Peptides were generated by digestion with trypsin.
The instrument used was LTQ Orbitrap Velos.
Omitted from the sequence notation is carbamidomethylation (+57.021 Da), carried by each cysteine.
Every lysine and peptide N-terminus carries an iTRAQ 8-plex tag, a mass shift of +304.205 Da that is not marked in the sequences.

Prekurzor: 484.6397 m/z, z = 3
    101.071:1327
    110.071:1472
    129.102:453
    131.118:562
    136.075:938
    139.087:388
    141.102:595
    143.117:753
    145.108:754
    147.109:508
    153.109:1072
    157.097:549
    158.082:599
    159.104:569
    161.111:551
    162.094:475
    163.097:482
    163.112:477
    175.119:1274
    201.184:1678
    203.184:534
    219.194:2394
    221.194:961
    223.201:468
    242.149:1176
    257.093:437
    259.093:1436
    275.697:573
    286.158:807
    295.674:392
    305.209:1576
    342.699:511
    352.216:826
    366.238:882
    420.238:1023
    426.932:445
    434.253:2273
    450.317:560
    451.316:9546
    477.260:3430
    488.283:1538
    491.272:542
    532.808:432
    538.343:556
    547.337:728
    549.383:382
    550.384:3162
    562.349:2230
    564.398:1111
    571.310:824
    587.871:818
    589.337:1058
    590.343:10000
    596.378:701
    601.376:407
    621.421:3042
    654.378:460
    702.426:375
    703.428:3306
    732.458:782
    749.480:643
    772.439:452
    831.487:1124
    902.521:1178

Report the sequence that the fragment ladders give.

The precursor at m/z 484.6397, charge 3+, has a neutral mass of 1450.897 Da.

Series: y; read from: C-terminus; start: water plus a proton (19.018):
y1 451.316: +432.298 = K(+304.21)
y2 550.384: +99.068 = V
y3 621.421: +71.037 = A
y4 749.480: +128.059 = Q
Last y ion to MH+: 702.42 = a gap of unknown composition

Take a proton (1.007) as the start and read the b series from the N-terminus:
b 590.343: +589.336 = possibly E + R, or V + W, after taking off the terminal +304.21
b 703.428: +113.085 = L/I
b 831.487: +128.059 = Q
b 902.521: +71.034 = A
From the final b ion to the whole peptide (MH+ minus water): 531.37 = possibly K(+304.21) + V

These singly charged ions give only part of the sequence: (589.336 Da)LQAVK. L stands for leucine or isoleucine, which have the same mass.

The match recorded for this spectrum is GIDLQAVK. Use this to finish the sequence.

[+304.2054]-GID weighs 589.338, for the gap of 589.336.
The peptide's calculated mass is 1450.897 Da.

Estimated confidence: high
Annotated peaks: {"451.316": "y(1)+", "550.384": "y(2)+", "275.697": "y(2)++", "621.421": "y(3)+", "749.480": "y(4)+", "590.343": "b(3)+", "703.428": "b(4)+", "831.487": "b(5)+", "902.521": "b(6)+", "732.458": "y(4)-NH3+", "562.349": "a(3)+", "242.149": "LQ internal", "101.071": "Q immonium", "305.209": "cleaved tag"}